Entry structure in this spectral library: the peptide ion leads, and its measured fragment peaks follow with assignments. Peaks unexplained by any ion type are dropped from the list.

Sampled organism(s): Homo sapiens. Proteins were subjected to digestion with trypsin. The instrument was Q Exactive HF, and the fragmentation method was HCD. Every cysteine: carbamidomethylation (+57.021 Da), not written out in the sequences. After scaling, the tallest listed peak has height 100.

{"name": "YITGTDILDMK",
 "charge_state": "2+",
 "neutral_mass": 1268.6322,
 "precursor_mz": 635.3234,
 "ions": [[129.102, 12, "y1-H2O+"], [130.086, 6, "y1-NH3+"], [131.081, 2, "int. TG-CO"], [136.075, 100, "imm(Y)"], [141.065, 1, "int. TG-H2O"], [147.112, 16, "y1+"], [159.076, 4, "int. TG"], [187.143, 2, "int. IT-CO"], [197.128, 2, "int. IT-H2O"], [199.071, 2, "int. TD-H2O"], [201.123, 3, "int. DI-CO"], [215.139, 7, "int. IT"], [217.081, 3, "int. TD"], [229.118, 5, "int. DI"], [242.113, 2, "int. TGT-H2O"], [249.159, 57, "a2+"], [256.092, 3, "int. GTD-H2O"], [260.124, 2, "int. TGT"], [260.142, 1, "y2-H2O+"], [274.103, 3, "int. GTD"], [277.154, 6, "b2+"], [278.153, 17, "y2+"], [330.164, 2, "int. TDI"], [342.201, 3, "int. DIL"], [375.150, 14, "int. TGTD"], [387.186, 2, "int. GTDI"], [393.179, 9, "y3+"], [457.228, 2, "int. DILD"], [506.263, 9, "y4+"], [619.346, 5, "y5+"], [734.373, 3, "y6+"], [835.426, 4, "y7+"], [892.441, 5, "y8+"], [975.479, 2, "y9-H2O+"], [993.489, 10, "y9+"]]}
Confidence in the match: 99%

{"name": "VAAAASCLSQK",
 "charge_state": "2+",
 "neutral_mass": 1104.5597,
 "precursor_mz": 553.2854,
 "ions": [[129.102, 37, "y1-H2O+"], [130.086, 16, "y1-NH3+"], [131.081, 13, "int. AS-CO"], [133.043, 9, "imm(C(cam))"], [141.065, 8, "int. AS-H2O"], [143.081, 33, "int. AA"], [143.117, 75, "a2+"], [147.112, 29, "y1+"], [159.076, 17, "int. AS"], [171.112, 100, "b2+"], [173.128, 15, "int. LS-CO"], [183.113, 5, "int. LS-H2O"], [201.123, 8, "int. LS"], [212.103, 5, "int. AAS-H2O"], [214.118, 16, "int. AAA"], [216.098, 9, "int. SQ"], [230.113, 9, "int. AAS"], [242.149, 36, "b3+"], [246.127, 6, "int. CL-CO"], [248.069, 13, "int. SC"], [257.161, 11, "y2-H2O+"], [258.144, 19, "y2-NH3+"], [274.121, 5, "int. CL"], [275.171, 8, "y2+"], [285.155, 8, "int. AAAA"], [285.192, 4, "a4+"], [301.096, 9, "int. ASC-H2O"], [301.150, 4, "int. AAAS"], [313.186, 7, "b4+"], [319.107, 4, "int. ASC"], [345.177, 5, "y3-NH3+"], [361.153, 7, "int. SCL"], [362.202, 31, "y3+"], [448.185, 5, "int. SCLS"], [475.287, 10, "y4+"], [635.315, 15, "y5+"], [722.347, 33, "y6+"], [793.385, 31, "y7+"], [864.423, 24, "y8+"], [935.459, 23, "y9+"], [1006.498, 11, "y10+"]]}
Confidence in the match: 99%

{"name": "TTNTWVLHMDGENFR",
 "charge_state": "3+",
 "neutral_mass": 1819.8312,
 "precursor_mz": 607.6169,
 "ions": [[120.080, 34, "imm(F)"], [158.092, 10, "y1-NH3+"], [159.091, 77, "imm(W)"], [175.107, 83, "a2+"], [175.118, 68, "y1+"], [185.092, 21, "b2-H2O+"], [185.165, 6, "int. VL-CO"], [188.102, 8, "int. TN-CO"], [198.087, 15, "int. TN-H2O"], [203.102, 30, "b2+"], [213.159, 7, "int. VL"], [216.097, 34, "int. TN"], [223.155, 11, "int. LH-CO"], [251.150, 26, "int. LH"], [260.139, 20, "int. TW-CO"], [269.107, 11, "int. HM"], [270.124, 6, "int. TW-H2O"], [288.134, 29, "int. TW"], [299.134, 10, "b3-H2O+"], [305.161, 5, "y2-NH3+"], [350.218, 13, "int. VLH"], [382.189, 6, "int. LHM"], [384.131, 7, "int. HMD"], [384.165, 12, "int. NTW-H2O"], [387.202, 12, "int. TWV"], [402.176, 16, "int. NTW"], [419.202, 7, "y3-NH3+"], [436.229, 18, "y3+"], [501.245, 11, "int. NTWV"], [503.213, 37, "y8++"], [559.754, 13, "y9++"], [560.255, 14, "y9++ isotope"], [622.292, 97, "y5+"], [737.319, 59, "y6+"], [868.359, 100, "y7+"], [1005.417, 71, "y8+"], [1118.499, 49, "y9+"], [1217.571, 24, "y10+"]]}
Confidence in the match: 99%

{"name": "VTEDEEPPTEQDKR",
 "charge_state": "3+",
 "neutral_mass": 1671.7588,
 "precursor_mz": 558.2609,
 "ions": [[158.092, 3, "y1-NH3+"], [171.113, 5, "int. PT-CO"], [173.128, 54, "a2+"], [175.118, 37, "y1+"], [181.097, 8, "int. PT-H2O"], [183.112, 20, "b2-H2O+"], [195.113, 3, "int. PP"], [199.107, 6, "int. PT"], [201.123, 20, "b2+"], [203.102, 27, "int. TE-CO"], [209.091, 6, "int. EP-H2O"], [213.086, 12, "int. TE-H2O"], [217.081, 25, "int. ED-CO"], [227.066, 22, "int. ED-H2O"], [227.103, 5, "int. EP"], [231.097, 21, "int. TE"], [241.081, 13, "int. EE-H2O"], [245.076, 41, "int. ED"], [259.092, 12, "int. EE"], [278.150, 3, "int. PPT-H2O"], [286.187, 3, "y2-NH3+"], [296.160, 5, "int. PPT"], [303.213, 100, "y2+"], [312.155, 3, "b3-H2O+"], [328.113, 11, "int. TED-H2O"], [328.149, 3, "int. PTE"], [329.169, 2, "y5-H2O++"], [346.124, 17, "int. TED"], [356.108, 15, "int. EDE-H2O"], [374.118, 20, "int. EDE"], [379.692, 3, "y6-H2O++"], [388.697, 4, "y6++"], [401.214, 3, "y3-NH3+"], [418.239, 6, "y3+"], [425.202, 5, "int. EPPT"], [437.224, 35, "y7++"], [475.166, 6, "int. TEDE"], [476.744, 6, "y8-H2O++"], [485.750, 76, "y8++"], [541.267, 9, "y9-H2O++"], [546.298, 13, "y4+"], [571.235, 7, "int. PTEQD"], [605.788, 3, "y10-H2O++"], [657.329, 3, "y5-H2O+"], [668.287, 35, "int. PPTEQD"], [675.339, 13, "y5+"], [699.329, 2, "int. PTEQDK"], [776.388, 24, "y6+"], [855.430, 7, "y7-H2O+"], [873.440, 78, "y7+"], [952.483, 6, "y8-H2O+"], [953.471, 9, "y8-NH3+"], [970.493, 92, "y8+"], [1081.525, 4, "y9-H2O+"], [1099.533, 6, "y9+"]]}
Confidence in the match: 99%

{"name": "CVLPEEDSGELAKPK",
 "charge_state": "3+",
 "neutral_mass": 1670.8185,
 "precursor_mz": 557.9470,
 "ions": [[129.102, 54, "y1-H2O+"], [130.086, 9, "y1-NH3+"], [133.043, 15, "a1+"], [147.112, 21, "y1+"], [226.155, 16, "y2-H2O+"], [232.111, 100, "a2+"], [244.165, 53, "y2+"], [260.106, 46, "b2+"], [274.103, 5, "int. SGE"], [300.155, 6, "int. GEL"], [310.212, 3, "int. VLP"], [340.186, 3, "int. LPE"], [355.179, 2, "b3-H2O+"], [356.144, 13, "int. PEE"], [371.191, 6, "int. GELA"], [372.259, 10, "y3+"], [373.189, 17, "b3+"], [387.186, 3, "int. SGEL"], [389.129, 3, "int. EDSG"], [443.297, 12, "y4+"], [470.241, 2, "b4+"], [471.171, 16, "int. PEED"], [599.282, 3, "b5+"], [650.323, 12, "y12++"], [685.422, 4, "y6+"], [742.444, 8, "y7+"], [829.475, 7, "y8+"], [944.503, 6, "y9+"], [1055.535, 2, "y10-H2O+"], [1073.543, 8, "y10+"], [1184.574, 2, "y11-H2O+"], [1202.586, 6, "y11+"]]}
Confidence in the match: 99%